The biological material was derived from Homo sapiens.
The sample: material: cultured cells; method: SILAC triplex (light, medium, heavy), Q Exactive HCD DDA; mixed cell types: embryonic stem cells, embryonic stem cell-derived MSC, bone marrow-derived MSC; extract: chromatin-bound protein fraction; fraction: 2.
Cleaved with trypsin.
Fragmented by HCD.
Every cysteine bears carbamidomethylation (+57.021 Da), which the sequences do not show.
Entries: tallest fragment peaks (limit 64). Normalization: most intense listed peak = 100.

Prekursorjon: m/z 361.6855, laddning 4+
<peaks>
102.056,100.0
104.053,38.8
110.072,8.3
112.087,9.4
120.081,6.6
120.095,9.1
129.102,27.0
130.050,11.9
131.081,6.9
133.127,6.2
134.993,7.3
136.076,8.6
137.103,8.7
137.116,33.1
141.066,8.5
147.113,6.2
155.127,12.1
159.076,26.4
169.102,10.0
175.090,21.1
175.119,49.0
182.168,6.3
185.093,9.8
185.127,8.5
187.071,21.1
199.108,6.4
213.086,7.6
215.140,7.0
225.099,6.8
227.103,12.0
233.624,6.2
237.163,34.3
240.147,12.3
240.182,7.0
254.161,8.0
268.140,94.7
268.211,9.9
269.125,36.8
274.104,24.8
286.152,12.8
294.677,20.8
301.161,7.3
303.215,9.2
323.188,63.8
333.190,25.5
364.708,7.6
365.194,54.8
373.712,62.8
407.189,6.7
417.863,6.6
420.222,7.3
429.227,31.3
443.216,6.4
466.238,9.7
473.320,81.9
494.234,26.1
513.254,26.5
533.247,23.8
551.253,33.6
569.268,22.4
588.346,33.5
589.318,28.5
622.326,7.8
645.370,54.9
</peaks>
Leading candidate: ERPEGETGDLGKR
How sure: 99%
Modified residues: none | Formula: C58H98N20O23 | Calculated mass: 1442.7114 Da | Explained intensity: 68% | Cleavages seen: 8 of 12 | Protein's organism: Homo sapiens | Precursor neutral mass: 1442.713 Da | Stretches of unproven order: E1-R2, P3-G5, L10-G11
Peak assignments: 102.056 = a1, 112.087 = imm. R-NH3, 131.081 = internal TG-CO, 141.066 = internal TG-H2O, 159.076 = internal TG, 175.119 = y1, 187.071 = internal EG, 199.108 = internal PE-CO, 227.103 = internal PE, 237.163 = y4(2+), 254.161 = internal RP, 268.140 = b2-H2O, 269.125 = b2-NH3, 274.104 = internal TGD, 286.152 = b2, 294.677 = y5(2+), 303.215 = y2, 323.188 = y6(2+), 364.708 = y7-H2O(2+), 365.194 = b3-H2O, 373.712 = y7(2+), 429.227 = y8-H2O(2+), 473.320 = y4, 494.234 = b4-H2O, 551.253 = b5-H2O, 569.268 = b5, 588.346 = y5, 645.370 = y6